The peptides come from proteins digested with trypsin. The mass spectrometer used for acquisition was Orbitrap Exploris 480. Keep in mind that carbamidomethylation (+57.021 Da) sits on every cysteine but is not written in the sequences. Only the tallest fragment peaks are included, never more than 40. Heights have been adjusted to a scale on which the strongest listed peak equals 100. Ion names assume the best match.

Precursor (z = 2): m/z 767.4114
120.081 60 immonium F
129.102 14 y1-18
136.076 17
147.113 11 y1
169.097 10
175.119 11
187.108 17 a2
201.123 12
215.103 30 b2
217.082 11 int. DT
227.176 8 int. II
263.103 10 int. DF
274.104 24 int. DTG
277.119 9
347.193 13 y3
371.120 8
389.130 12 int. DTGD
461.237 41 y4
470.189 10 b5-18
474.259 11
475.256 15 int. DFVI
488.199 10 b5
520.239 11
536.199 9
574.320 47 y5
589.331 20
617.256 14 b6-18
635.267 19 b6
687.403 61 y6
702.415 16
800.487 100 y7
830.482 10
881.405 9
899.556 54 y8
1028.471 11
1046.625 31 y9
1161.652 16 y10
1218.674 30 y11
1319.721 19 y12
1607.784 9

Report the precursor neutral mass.
Applying (m/z − 1.00728) × 2 yields 1532.808 Da.

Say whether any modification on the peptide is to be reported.
No, there is none to report.

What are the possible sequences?
VDTGDFVIIINAEK, 99%

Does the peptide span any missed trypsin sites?
None were missed.

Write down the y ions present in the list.
y1, y3, y4, y5, y6, y7, y8, y9, y10, y11 and y12.

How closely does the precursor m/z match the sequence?
Calculated m/z: 767.4116; error: -0.2 ppm.

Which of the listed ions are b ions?
b2, b5 and b6.